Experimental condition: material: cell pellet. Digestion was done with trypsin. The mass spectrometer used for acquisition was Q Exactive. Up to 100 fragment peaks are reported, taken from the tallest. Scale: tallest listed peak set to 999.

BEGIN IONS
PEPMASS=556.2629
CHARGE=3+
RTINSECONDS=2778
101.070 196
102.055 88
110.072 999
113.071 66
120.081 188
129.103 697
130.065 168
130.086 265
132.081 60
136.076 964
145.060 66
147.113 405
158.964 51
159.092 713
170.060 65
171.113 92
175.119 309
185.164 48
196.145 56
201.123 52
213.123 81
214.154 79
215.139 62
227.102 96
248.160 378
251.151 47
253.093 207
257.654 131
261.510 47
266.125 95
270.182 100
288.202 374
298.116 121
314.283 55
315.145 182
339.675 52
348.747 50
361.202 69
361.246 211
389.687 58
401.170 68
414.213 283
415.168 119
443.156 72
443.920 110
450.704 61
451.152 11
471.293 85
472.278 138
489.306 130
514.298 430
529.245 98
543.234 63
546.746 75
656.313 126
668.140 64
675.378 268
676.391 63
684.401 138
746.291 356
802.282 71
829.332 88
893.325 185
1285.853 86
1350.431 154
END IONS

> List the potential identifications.
#1 YLHDC[+57.0215]GM[+15.9949]VWQLTK: very strong, 99%

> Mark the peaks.
110.072 (imm(H)), 136.076 (imm(Y)), 159.092 (imm(W)), 129.103 (y1-H2O), 147.113 (y1), 248.160 (y2), 746.291 (b6), 414.213 (b3), 675.378 (y5), 130.086 (y1-NH3), 361.246 (y3), 253.093 (int. HD), 101.070 (imm(Q)), 893.325 (b7), 315.145 (int. WQ), 472.278 (y4-NH3), 489.306 (y4), 529.245 (b4), 829.332 (b7-CH4SO), 471.293 (y4-H2O), 215.139 (int. LT), 251.151 (int. LH)

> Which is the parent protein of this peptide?
Aldehyde-alcohol dehydrogenase (adhE, A0A0B7H3C5, Treponema phagedenis), residues 486 to 498.

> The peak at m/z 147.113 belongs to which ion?
You are looking at y1 at m/z 147.113, which corresponds to the last residue (K), charge 1+.

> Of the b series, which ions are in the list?
b3, b4, b6 and b7.

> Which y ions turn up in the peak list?
y1, y2, y3, y4 and y5.